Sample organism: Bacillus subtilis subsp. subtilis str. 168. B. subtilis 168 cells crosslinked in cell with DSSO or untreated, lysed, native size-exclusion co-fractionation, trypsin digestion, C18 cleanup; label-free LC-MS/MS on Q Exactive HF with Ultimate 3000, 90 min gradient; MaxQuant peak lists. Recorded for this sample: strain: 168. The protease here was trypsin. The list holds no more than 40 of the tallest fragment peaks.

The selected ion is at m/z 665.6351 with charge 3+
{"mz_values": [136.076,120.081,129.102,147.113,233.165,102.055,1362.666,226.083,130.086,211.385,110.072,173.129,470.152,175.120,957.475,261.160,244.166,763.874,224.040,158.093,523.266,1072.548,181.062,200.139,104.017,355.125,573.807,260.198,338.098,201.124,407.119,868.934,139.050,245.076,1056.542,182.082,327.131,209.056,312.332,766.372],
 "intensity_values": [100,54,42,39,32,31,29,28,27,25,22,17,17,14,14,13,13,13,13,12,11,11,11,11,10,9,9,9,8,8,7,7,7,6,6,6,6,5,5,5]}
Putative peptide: (-17.03)-QNEDYTDSFHRVEMLK
Confidence: 90%
Elemental formula: C86H127N23O30S | Intensity explained: 58% | Species: Bacillus subtilis | Measured neutral mass: 1993.883 Da
Annotation:
147.11,y_1
260.20,y_2
573.81,y_9++
226.08,b_2
355.13,b_3
470.15,b_4
129.10,y_1-H2O
130.09,y_1-NH3
209.06,b_2-NH3
338.10,b_3-NH3
327.13,a_3
245.08,int(ED)
102.06,Imm-E
110.07,Imm-H
120.08,Imm-F
136.08,Imm-Y